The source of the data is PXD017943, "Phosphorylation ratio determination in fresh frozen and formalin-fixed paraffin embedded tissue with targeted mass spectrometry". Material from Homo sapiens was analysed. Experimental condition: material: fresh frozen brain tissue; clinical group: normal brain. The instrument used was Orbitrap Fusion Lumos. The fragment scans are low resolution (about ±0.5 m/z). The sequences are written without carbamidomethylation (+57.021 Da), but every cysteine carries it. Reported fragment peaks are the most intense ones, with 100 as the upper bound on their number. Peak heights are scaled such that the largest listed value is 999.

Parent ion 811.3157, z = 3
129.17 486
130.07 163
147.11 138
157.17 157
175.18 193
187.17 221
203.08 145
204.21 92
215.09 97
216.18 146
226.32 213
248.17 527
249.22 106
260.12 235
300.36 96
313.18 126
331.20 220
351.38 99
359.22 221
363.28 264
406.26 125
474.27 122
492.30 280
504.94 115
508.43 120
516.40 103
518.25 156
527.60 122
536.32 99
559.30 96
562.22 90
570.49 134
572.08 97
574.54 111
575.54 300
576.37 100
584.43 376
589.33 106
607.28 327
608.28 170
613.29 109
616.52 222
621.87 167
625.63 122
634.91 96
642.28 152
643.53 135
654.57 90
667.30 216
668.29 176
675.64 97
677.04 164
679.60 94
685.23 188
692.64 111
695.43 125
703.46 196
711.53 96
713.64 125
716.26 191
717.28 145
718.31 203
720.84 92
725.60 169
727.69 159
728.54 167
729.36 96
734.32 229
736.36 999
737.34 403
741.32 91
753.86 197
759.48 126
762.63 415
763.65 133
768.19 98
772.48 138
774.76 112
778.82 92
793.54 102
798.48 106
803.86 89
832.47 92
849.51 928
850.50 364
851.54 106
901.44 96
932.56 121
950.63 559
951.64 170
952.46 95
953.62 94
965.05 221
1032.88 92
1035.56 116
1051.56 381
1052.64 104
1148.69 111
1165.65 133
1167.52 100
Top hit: SDGVKESS[Phospho]ES[Phospho]TNTTIEDEDTK
Reliability: weak
Also possible: SDGVKESS[Phospho]EST[Phospho]NTTIEDEDTK (very weak); SDGVKES[Phospho]SES[Phospho]TNTTIEDEDTK (very weak); SDGVKES[Phospho]SEST[Phospho]NTTIEDEDTK (very weak)
Protein: Calcium/calmodulin-dependent protein kinase type II subunit alpha (CAMK2A, Q9UQM7)
Annotation for the leading candidate: y6 736.36, y7 849.51, y8 950.63, y2 248.17, y1-H2O 129.17, y6 iso1 737.34, y9 1051.56, y7 iso1 850.50, y5 607.28, y4 492.30, y3 363.28, b3 260.12, b4 359.22, y6-H2O 718.31, b7 703.46, a2 175.18, y8 iso1 951.64, y5 iso1 608.28, b12-H3PO4++ 642.28, b2 203.08, y1 147.11, y10 1165.65, y4-H2O 474.27, b18++ 1035.56, y5-H2O 589.33, y9 iso1 1052.64, b9-H3PO4 901.44, precursor-H3PO4+++ 778.82, y7-NH3 832.47